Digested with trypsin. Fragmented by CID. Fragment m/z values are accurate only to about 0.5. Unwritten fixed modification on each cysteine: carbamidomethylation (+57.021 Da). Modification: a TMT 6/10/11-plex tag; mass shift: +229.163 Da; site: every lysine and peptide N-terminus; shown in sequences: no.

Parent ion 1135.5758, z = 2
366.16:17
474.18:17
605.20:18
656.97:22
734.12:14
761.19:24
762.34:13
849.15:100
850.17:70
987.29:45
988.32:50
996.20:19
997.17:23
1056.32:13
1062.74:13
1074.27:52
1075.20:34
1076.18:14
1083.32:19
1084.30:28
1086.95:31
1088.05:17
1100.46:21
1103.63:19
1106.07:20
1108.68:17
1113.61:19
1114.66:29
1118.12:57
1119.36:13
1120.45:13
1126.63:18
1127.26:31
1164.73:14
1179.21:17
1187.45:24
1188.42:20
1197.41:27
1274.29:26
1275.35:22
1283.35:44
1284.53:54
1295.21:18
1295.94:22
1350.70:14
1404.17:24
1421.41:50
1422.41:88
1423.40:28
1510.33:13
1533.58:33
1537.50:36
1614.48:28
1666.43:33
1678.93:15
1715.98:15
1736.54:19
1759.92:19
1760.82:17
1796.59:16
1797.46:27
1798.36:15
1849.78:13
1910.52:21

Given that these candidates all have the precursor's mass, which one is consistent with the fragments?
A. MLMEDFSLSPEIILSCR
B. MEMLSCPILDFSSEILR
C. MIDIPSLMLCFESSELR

A, which is MLMEDFSLSPEIILSCR. Count of matched b and y ions: 14 for A, 1 for B and 3 for C.

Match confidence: 99%
Explained peaks:
b5 849.15
b5 iso1 850.17
y9 1074.27
y12 1421.41
y8 987.29
b9 1283.35
y9 iso1 1075.20
precursor-17^2+ 1127.26
y6 761.19
y10 1187.45
y10 iso1 1188.42
b6 996.20
b7 1083.32
b3 605.20
precursor-18^2+ 1126.63
b2 474.18
y15 1796.59
b4 734.12
y6 iso1 762.34
y9-18 1056.32